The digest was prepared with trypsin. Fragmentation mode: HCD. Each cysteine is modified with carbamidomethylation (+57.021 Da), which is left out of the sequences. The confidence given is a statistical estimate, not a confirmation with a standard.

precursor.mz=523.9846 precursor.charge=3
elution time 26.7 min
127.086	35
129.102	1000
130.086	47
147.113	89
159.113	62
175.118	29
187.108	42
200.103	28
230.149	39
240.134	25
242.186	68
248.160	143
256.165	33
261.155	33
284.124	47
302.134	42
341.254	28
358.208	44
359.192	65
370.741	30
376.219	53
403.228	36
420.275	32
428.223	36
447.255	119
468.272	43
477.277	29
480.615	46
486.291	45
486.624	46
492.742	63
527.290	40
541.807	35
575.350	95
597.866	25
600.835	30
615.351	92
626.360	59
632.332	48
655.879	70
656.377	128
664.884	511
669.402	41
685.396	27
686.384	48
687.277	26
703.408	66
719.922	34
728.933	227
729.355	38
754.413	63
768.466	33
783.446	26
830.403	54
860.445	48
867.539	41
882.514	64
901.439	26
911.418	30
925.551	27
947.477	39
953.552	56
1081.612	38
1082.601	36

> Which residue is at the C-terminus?
K, lysine.

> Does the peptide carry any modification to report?
Modifications to report: none.

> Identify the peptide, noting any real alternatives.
{"IKVGRDVVQKAQTK": "secure"}

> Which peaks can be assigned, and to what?
129.102 y1-18
130.086 y1-17
147.113 y1
200.103 AQ internal
230.149 y2-18
242.186 b2
248.160 y2
341.254 b3
358.208 y3-18
359.192 y3-17
376.219 y3
428.223 VGRD internal
447.255 y4
486.291 y13^3+
486.624 y13^3+ isotope
575.350 y5
597.866 b11^2+
615.351 y11^2+
655.879 y12-18^2+
656.377 y12-17^2+
664.884 y12^2+
669.402 b6
685.396 y6-18
686.384 y6-17
703.408 y6
719.922 y13-18^2+
728.933 y13^2+
768.466 b7
867.539 b8